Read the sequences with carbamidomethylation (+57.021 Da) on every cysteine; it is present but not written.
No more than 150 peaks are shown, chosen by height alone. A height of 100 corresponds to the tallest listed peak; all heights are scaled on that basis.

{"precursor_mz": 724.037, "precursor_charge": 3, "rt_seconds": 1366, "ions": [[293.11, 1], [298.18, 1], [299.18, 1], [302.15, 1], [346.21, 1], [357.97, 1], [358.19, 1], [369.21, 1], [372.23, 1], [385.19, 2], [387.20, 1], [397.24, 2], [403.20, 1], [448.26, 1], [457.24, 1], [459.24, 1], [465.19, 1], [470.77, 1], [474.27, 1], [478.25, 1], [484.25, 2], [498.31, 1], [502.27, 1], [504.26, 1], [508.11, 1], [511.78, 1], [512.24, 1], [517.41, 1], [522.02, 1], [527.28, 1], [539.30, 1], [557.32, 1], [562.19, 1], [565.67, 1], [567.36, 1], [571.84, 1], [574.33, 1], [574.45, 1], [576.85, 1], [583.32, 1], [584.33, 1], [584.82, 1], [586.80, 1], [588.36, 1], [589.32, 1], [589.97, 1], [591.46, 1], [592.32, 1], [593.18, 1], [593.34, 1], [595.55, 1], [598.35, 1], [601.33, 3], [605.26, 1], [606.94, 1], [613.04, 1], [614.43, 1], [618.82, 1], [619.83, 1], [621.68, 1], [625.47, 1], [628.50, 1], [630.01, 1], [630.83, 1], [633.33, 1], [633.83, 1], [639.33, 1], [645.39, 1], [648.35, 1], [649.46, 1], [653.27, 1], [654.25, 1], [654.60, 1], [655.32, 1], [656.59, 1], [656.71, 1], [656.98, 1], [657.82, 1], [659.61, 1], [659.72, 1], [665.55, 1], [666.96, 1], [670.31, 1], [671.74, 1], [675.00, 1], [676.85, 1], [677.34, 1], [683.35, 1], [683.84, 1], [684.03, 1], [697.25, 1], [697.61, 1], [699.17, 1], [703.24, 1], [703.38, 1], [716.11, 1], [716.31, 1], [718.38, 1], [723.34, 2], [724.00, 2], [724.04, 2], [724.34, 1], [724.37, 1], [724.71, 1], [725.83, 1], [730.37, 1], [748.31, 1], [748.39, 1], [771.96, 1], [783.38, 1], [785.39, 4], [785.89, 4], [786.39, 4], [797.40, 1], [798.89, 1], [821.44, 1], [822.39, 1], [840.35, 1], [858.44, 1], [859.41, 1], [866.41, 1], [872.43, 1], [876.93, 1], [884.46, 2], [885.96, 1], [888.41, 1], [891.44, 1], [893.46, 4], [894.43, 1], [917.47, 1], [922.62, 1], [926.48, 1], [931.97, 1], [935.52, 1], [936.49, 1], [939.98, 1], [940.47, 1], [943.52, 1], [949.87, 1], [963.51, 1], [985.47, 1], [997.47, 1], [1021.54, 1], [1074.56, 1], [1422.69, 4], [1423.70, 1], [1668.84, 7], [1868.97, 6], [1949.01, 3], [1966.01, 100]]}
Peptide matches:
  GFPTVVFADASGKPFGGFVGGR, probability 0.90
Calculated monoisotopic mass: 2169.1007 Da; Explained intensity: 71%; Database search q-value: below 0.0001; Protein match: Thioredoxin domain (Amuc_0147, B2ULU7); Protein's organism: Akkermansia muciniphila; Measured neutral mass: 2169.089 Da; Order not fixed by the main ion series: G1-F2, A8-D9, A10-G12, P14-G16, G17-R22
Assigned peaks: 302.15 is b3, 346.21 is internal VVF, 385.19 is b4-H2O, 397.24 is internal PTVV, 403.20 is b4, 474.27 is a5, 484.25 is b5-H2O, 502.27 is b5, 583.32 is b6-H2O, 592.32 is y6, 601.33 is b6, 618.82 is y13++, 630.83 is b13-NH3++, 639.33 is b13++, 724.04 is precursor+++, 724.37 is precursor+++ isotope, 724.71 is precursor+++ 2nd isotope, 748.39 is b7, 785.39 is y16++, 785.89 is y16++ isotope, 786.39 is y16++ 2nd isotope, 884.46 is y18++, 893.46 is y9, 926.48 is y19-NH3++, 1021.54 is y10, 1422.69 is y15, 1423.70 is y15 isotope, 1668.84 is y17, 1868.97 is y19, 1949.01 is y20-NH3, 1966.01 is y20

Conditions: The sample comes from Akkermansia muciniphila ATCC BAA-835. Conditions of this sample: strain: ATCC BAA-835; treatment: monoculture; medium: BHI base medium; material: cell pellet; time: 24 h. The peptides result from digestion with trypsin. MS/MS acquired on timsTOF Pro.